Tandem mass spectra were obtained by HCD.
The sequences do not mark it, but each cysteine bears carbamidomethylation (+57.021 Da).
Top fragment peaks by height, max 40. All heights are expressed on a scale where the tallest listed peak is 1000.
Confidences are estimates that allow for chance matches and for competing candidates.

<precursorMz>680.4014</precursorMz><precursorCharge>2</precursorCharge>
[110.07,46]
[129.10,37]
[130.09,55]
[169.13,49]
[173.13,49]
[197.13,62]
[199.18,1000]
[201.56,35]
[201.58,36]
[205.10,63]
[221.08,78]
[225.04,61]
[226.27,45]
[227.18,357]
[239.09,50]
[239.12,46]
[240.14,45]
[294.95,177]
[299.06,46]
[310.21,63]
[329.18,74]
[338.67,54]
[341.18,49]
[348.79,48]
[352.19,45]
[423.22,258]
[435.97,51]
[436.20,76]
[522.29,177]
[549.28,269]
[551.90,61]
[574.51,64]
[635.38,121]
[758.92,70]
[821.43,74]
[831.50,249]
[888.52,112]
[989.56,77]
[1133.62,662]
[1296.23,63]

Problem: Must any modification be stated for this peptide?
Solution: The answer is no.

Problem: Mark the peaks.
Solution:
y3 +FEK 423.22
y4 +V 522.29
y5 +L 635.38
y7 +PV 831.50
y8 +G 888.52
y11 +GST 1133.62
b2 +IL 227.18
y1-H2O 129.10
y1-NH3 130.09
a2 199.18
int. PV-CO 169.13
int. PV 197.13
int. PVL 310.21

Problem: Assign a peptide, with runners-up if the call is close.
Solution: ILGSTGPVLVFEK
Conf.: very high